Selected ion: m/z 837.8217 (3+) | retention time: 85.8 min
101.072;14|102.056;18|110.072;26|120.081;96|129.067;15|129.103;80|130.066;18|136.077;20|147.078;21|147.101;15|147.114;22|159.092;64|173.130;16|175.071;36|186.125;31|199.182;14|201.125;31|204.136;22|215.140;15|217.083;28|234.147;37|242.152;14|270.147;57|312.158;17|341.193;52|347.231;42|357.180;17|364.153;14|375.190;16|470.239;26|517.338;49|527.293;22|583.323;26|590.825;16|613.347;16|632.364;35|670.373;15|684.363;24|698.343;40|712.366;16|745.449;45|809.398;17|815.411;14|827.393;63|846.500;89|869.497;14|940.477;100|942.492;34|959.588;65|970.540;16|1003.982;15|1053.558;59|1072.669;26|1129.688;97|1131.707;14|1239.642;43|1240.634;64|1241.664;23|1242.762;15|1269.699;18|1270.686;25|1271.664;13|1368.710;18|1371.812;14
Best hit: GKPNSTVLATTAGALGLLTLDGIISK
Estimated confidence: 0.98
Modifications: none
Chemical formula: C111H195N29O36
Calculated mass: 2510.4320 Da
Mass error: +4.5 ppm
Cleavages seen: 13 of 25
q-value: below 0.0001
Protein: Mitochondrial outer membrane protein OM14 (OM14, P38325)
Stretches of unproven order: G1-K2, P3-V7, L8-A14, G22-I23
Interpreted peaks:
101.072;14 "?"|102.056;18 "?"|110.072;26 "?"|120.081;96 "?"|129.067;15 "?"|129.103;80 "y1-H2O"|130.066;18 "?"|136.077;20 "?"|147.078;21 "?"|147.101;15 "?"|147.114;22 "y1"|159.092;64 "?"|173.130;16 "?"|175.071;36 "?"|186.125;31 "b2"|199.182;14 "?"|201.125;31 "?"|204.136;22 "?"|215.140;15 "?"|217.083;28 "?"|234.147;37 "y2"|242.152;14 "internal-GAL"|270.147;57 "?"|312.158;17 "?"|341.193;52 "?"|347.231;42 "y3"|357.180;17 "?"|364.153;14 "?"|375.190;16 "?"|470.239;26 "?"|517.338;49 "y5"|527.293;22 "b11-NH3++"|583.323;26 "?"|590.825;16 "b13-H2O++"|613.347;16 "?"|632.364;35 "y6"|670.373;15 "?"|684.363;24 "b7"|698.343;40 "?"|712.366;16 "?"|745.449;45 "y7"|809.398;17 "?"|815.411;14 "?"|827.393;63 "?"|846.500;89 "y8"|869.497;14 "?"|940.477;100 "?"|942.492;34 "?"|959.588;65 "y9"|970.540;16 "?"|1003.982;15 "?"|1053.558;59 "b11-NH3"|1072.669;26 "y10"|1129.688;97 "y11"|1131.707;14 "?"|1239.642;43 "?"|1240.634;64 "?"|1241.664;23 "?"|1242.762;15 "y12"|1269.699;18 "b14"|1270.686;25 "?"|1271.664;13 "?"|1368.710;18 "?"|1371.812;14 "?"

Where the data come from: Sample origin: Saccharomyces cerevisiae. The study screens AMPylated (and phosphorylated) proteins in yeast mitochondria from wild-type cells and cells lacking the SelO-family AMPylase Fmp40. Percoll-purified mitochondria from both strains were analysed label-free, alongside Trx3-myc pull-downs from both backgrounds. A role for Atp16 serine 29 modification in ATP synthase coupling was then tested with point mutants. Conditions of this sample: material: mitochondria; genotype: wild type; method: Orbitrap Exploris 480, DDA positive mode. Digested with trypsin. Fragmentation: HCD.